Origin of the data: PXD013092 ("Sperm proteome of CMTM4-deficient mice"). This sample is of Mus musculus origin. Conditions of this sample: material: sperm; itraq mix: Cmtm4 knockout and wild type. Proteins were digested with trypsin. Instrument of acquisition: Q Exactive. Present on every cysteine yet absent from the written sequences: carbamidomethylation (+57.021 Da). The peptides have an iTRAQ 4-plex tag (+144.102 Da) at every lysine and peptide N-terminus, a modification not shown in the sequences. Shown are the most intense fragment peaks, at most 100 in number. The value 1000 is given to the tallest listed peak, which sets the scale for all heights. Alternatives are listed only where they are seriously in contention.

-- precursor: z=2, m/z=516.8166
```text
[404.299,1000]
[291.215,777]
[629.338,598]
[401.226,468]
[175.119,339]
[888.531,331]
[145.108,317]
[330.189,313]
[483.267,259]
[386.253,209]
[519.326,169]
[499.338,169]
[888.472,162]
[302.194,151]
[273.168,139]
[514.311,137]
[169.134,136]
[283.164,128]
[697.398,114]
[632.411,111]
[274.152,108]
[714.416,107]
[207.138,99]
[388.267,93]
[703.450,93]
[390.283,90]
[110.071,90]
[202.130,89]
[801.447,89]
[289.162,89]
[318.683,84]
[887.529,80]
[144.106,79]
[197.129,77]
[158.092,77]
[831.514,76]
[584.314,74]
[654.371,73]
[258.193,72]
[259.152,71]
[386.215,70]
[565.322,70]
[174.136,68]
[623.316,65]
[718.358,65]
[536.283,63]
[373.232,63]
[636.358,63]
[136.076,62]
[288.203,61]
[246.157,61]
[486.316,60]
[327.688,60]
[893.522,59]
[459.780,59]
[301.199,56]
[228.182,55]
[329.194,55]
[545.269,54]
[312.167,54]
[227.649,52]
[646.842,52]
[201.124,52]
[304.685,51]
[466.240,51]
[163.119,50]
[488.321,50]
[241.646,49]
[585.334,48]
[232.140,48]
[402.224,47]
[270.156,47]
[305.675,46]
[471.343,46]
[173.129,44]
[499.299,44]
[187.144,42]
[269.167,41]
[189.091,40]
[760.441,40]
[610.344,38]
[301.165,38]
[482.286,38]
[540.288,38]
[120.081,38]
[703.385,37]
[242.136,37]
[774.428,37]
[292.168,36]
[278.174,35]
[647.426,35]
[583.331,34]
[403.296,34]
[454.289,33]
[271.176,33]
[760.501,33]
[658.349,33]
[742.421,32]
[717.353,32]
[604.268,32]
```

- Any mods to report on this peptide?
  None.

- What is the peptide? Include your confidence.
  GGAALDLK
How sure: 99%

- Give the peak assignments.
  y1: 291.215
y2: 404.299
y3: 519.326
y4: 632.411
y5: 703.450
b1: 202.130
b2: 259.152
b3: 330.189
b4: 401.226
b5: 514.311
b6: 629.338
b7: 742.421
a1: 174.136
a3: 302.194
a4: 373.232
a5: 486.316
whole tag: 145.108

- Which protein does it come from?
  Dynein axonemal heavy chain 8 (Dnah8, Q91XQ0), residues 4027 to 4034.